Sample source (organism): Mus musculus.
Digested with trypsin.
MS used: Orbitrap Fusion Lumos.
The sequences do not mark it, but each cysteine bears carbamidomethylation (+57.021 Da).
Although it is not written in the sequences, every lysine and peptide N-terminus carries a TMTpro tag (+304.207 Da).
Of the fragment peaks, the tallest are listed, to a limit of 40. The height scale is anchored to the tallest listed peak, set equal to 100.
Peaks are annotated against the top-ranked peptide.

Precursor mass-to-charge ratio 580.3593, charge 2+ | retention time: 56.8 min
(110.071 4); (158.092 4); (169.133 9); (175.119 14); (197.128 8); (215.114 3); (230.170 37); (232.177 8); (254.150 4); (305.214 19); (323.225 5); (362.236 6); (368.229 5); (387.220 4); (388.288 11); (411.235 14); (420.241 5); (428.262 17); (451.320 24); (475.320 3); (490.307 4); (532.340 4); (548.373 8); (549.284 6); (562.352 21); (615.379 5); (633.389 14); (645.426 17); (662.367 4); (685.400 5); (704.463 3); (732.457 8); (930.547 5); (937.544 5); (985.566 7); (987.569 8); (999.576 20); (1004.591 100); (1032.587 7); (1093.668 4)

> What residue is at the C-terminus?
Residue: arginine (R).

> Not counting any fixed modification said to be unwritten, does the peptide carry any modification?
No, nothing to report.

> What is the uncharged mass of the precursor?
1158.704 Da; that is (m/z − 1.00728) times 2.

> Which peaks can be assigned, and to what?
{"y1 +R": 175.12, "y4 +GPV": 428.26, "y7 +ASV": 685.40, "b2 +IG": 475.32, "b4 +AS": 633.39, "b5 +V": 732.46, "y1-NH3": 158.09, "y4-NH3": 411.24, "b4-H2O": 615.38, "a5": 704.46, "intact tag": 305.21}

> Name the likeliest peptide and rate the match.
IGASVGPVR
Probability: 0.95

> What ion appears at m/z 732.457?
m/z 732.457 is b5: the first 5 residues (IGASV), charge 1+.

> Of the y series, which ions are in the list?
y1, y4 and y7.